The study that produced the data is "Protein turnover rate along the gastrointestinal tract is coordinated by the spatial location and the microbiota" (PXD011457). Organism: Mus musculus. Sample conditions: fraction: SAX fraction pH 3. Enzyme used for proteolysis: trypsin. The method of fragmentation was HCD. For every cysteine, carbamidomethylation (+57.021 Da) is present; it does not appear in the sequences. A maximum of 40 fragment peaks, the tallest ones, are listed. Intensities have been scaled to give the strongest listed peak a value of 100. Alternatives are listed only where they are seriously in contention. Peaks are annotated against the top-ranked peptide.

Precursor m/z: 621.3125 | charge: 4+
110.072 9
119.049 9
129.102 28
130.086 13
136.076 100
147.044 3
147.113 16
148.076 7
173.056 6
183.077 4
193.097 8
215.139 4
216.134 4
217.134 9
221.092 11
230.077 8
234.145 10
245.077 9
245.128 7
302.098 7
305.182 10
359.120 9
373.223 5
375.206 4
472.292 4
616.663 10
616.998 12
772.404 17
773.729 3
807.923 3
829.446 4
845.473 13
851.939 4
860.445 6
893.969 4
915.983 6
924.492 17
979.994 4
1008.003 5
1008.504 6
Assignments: 147.113: y1, 234.145: y2, 305.182: y3, 924.492: y17++, 616.663: y17+++, 773.729: y22+++, 221.092: b2, 129.102: y1-H2O, 130.086: y1-NH3, 216.134: y2-H2O, 915.983: y17-NH3++, 193.097: a2, 173.056: int GD, 217.134: int PF-CO, 230.077: int GGD, 245.077: int DE, 245.128: int PF, 302.098: int GDE, 359.120: int GGDE, 136.076: imm Y, 616.998: y17+++ M+1
Matches:
* YGGDEIPFSPYRVRAVPTGDASK	high, 90%
Modified residues: none | Formula: C111H168N30O35 | Theoretical neutral mass: 2481.2288 Da | Mass error: -3.2 ppm | Backbone bonds with an ion: 6 of 22 | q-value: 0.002 | Protein match: Filamin-A (Flna, Q8BTM8) | Protein positions: 1622-1644 | Species: Mus musculus | Order taken from the database: G3-I6, P7-D20